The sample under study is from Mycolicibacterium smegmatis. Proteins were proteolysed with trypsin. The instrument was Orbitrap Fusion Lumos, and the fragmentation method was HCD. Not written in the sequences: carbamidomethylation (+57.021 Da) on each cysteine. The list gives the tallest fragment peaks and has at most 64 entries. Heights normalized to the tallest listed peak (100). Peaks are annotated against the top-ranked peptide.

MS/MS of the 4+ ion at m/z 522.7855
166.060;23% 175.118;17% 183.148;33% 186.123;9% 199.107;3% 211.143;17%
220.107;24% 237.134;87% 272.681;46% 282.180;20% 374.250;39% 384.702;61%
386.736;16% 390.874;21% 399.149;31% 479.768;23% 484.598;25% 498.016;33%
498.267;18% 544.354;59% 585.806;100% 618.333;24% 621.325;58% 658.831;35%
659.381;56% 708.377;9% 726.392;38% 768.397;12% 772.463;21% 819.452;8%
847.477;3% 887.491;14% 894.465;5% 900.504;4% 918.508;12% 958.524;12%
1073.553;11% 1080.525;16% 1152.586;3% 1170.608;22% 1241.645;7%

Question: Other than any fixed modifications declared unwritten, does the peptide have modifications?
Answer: Nope.

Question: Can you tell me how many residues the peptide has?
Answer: Residue count: 20.

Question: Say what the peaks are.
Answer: 175.118 (y_1); 183.148 (int(PI-CO)); 186.123 (int(GK)); 211.143 (int(PI)); 237.134 (b_2); 272.681 (y_5^2); 282.180 (int(PIA)); 374.250 (y_3); 386.736 (y_7^2); 390.874 (y_11^3); 399.149 (int(PDAD)); 479.768 (y_9^2); 484.598 (y_14^3); 498.016 (y_19^4); 498.267 (y_19^4 13C); 544.354 (y_5); 585.806 (y_11^2); 621.325 (y_12^2); 658.831 (b_13^2); 659.381 (y_6); 726.392 (y_14^2); 772.463 (y_7); 847.477 (b_8); 887.491 (y_8); 900.504 (b_9-H2O); 918.508 (b_9); 958.524 (y_9); 1073.553 (y_10); 1152.586 (y_11-H2O); 1170.608 (y_11); 1241.645 (y_12)

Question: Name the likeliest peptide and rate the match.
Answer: VHSQGKPIAPDADLDGLAKR
Certainty: 99%